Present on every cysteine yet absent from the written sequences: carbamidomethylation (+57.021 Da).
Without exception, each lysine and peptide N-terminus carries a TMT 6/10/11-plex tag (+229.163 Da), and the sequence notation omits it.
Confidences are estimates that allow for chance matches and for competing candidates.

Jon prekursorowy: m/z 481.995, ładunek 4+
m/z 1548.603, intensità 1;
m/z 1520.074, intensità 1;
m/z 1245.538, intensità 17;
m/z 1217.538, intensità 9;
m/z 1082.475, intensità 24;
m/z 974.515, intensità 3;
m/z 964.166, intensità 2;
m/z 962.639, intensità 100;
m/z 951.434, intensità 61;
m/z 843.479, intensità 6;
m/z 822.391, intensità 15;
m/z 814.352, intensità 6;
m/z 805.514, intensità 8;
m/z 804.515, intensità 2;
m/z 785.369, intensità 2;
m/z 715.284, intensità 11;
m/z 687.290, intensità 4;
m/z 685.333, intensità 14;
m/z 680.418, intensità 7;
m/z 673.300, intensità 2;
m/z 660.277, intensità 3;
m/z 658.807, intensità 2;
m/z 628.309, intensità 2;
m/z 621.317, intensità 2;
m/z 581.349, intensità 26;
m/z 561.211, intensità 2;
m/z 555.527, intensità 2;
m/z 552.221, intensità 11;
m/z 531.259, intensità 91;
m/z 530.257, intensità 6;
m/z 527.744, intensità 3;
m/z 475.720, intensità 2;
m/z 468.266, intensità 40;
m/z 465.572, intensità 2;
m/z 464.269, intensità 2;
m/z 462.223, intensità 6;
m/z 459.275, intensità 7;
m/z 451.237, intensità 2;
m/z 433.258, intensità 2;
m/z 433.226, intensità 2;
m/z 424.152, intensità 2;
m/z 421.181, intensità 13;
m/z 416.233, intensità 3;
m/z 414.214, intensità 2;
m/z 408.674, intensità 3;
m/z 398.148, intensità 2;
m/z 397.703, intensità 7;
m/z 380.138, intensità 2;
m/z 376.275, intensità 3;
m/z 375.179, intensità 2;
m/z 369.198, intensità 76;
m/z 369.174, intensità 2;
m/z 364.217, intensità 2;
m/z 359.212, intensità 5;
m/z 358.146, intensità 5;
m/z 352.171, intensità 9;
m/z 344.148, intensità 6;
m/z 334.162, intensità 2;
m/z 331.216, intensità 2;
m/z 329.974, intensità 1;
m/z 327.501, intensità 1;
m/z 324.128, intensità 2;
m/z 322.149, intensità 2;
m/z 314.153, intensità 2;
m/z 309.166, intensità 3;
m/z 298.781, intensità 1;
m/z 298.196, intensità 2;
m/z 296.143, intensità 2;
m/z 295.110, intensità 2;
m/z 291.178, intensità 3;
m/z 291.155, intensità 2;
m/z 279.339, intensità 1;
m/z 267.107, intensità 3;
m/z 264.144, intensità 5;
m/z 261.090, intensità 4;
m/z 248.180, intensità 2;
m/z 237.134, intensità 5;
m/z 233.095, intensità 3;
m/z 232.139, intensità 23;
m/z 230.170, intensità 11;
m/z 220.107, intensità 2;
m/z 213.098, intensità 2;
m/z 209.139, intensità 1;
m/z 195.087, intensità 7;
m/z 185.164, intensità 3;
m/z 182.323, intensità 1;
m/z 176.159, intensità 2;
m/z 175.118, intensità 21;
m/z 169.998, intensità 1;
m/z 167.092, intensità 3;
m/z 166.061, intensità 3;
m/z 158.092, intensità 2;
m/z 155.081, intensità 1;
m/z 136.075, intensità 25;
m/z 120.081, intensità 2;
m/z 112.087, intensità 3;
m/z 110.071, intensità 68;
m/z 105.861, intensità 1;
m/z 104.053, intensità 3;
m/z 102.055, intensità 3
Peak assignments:
531.259: b3
369.198: y3
110.071: immonium H
951.434: b7
468.266: y4
581.349: y5
136.075: immonium Y
1082.475: b8
232.139: y2
175.118: y1
1245.538: b9
822.391: b6
685.333: b5
421.181: int PGHE
715.284: int PGHEMY
552.221: int PGHEM
230.170: tag ion
352.171: y3-NH3
1217.538: a9
680.418: y6
195.087: int GH
843.479: y7
359.212: b1
237.134: int VH
261.090: int EM
267.107: int HE
233.095: int EM-CO
416.233: b2
102.055: immonium E
112.087: immonium R-NH3
291.178: y5++
974.515: y8
167.092: int GH-CO
104.053: immonium M
324.128: int GHE
451.237: y4-NH3
158.092: y1-NH3
465.572: y12+++
295.110: int MY
414.214: y10+++
628.309: b4
380.138: int HEM-H2O
561.211: int HEMY
424.152: int EMY
331.216: a1
398.148: int HEM
209.139: int VH-CO
155.081: int PG
Candidate: EGDPGHEMYVLVHGR (firm, 99%)
Cleavages seen: 14 of 14
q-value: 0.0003
Taxon: Nematostella vectensis
Precursor neutral mass: 1923.951 Da

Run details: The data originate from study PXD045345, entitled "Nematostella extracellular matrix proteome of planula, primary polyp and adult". Sample origin: Nematostella vectensis. Sample details: material: decellularized mesoglea (extracellular matrix). Enzyme used for proteolysis: trypsin. MS instrument: Q Exactive.